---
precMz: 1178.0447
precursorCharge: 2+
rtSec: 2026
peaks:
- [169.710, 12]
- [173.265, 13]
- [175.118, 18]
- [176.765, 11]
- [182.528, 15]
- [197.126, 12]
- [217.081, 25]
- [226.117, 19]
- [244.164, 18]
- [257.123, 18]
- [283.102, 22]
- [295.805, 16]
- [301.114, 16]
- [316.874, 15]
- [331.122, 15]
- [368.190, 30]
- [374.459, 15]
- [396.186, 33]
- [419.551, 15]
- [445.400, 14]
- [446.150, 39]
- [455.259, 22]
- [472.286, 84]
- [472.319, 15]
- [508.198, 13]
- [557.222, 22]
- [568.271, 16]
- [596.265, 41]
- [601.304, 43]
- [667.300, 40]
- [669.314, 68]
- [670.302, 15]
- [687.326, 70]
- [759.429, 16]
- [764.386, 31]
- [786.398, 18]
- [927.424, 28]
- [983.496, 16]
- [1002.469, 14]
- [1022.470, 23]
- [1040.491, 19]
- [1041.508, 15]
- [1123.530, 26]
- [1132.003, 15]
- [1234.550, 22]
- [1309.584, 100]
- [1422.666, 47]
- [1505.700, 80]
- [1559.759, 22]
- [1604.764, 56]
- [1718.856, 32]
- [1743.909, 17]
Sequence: TDNDKLVM[+15.9949]LGETEEYEPLSR [99%]
Elemental formula: C99H159N25O39S | Theoretical neutral mass: 2354.0948 Da | Precursor error: -8.5 ppm | Explained intensity: 54% | Cleavages seen: 12 of 19 | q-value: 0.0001 | Protein: Thymidine kinase (tdk, A5FME9) | Precursor neutral mass: 2354.075 Da
Ion assignments:
m/z 1309.584: y11
m/z 472.286: y4
m/z 1505.700: y13-CH4SO
m/z 687.326: b6
m/z 669.314: b6-H2O
m/z 1604.764: y14-CH4SO
m/z 1422.666: y12
m/z 446.150: b4
m/z 764.386: y6
m/z 1123.530: y9
m/z 217.081: b2
m/z 1022.470: y8
m/z 557.222: b5-NH3
m/z 455.259: y4-NH3
m/z 1234.550: y10-H2O
m/z 786.398: b7
m/z 175.118: y1
m/z 670.302: b6-NH3
m/z 331.122: b3

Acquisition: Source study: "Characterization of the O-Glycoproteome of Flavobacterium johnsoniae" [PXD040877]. Source organism: Flavobacterium johnsoniae UW101. The sample: strain: UW101; material: soluble fraction; extract: SDS-PAGE gel bands, trypsin digest. Proteins were proteolysed with trypsin. The peptides were measured on Orbitrap Fusion Lumos.